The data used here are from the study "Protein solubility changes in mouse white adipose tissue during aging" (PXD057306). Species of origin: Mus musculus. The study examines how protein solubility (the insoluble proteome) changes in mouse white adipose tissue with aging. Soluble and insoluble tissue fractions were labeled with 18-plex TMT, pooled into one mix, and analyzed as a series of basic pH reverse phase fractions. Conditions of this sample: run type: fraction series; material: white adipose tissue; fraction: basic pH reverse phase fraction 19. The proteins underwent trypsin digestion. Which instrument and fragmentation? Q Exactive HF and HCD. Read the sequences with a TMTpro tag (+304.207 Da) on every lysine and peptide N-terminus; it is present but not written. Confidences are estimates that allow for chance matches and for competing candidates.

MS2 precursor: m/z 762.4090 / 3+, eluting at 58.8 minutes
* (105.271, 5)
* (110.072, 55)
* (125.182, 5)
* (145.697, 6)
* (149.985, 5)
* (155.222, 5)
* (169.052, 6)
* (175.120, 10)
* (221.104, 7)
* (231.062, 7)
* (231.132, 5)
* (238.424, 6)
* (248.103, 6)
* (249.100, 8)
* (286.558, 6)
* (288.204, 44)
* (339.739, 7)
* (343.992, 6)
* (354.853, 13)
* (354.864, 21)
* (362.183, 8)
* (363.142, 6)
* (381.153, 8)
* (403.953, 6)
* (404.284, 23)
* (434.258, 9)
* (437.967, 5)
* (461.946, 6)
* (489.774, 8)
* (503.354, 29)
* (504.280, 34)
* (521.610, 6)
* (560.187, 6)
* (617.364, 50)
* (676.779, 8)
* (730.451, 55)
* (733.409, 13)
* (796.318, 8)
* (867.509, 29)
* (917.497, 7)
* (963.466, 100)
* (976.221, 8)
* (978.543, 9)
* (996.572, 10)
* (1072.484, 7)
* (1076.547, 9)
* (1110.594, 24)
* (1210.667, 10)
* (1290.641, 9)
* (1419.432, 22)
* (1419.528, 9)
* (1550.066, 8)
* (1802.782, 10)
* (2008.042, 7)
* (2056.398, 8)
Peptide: VVDDDDLVDQHLISELR
Confidence: high
Theoretical neutral mass: 2284.1871 Da
Mass error: +7.9 ppm
Explained intensity: 65%
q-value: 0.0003
Taxon: Mus musculus
Ion assignments: 110.072 imm. H | 175.120 y1 | 231.062 internal DD | 288.204 y2 | 381.153 internal DQH | 404.284 b1 | 434.258 y7^2+ | 489.774 y8-NH3^2+ | 503.354 b2 | 504.280 y4 | 617.364 y5 | 730.451 y6 | 733.409 b4 | 867.509 y7 | 963.466 b6 | 978.543 y8-NH3 | 1076.547 b7 | 1110.594 y9 | 1290.641 b9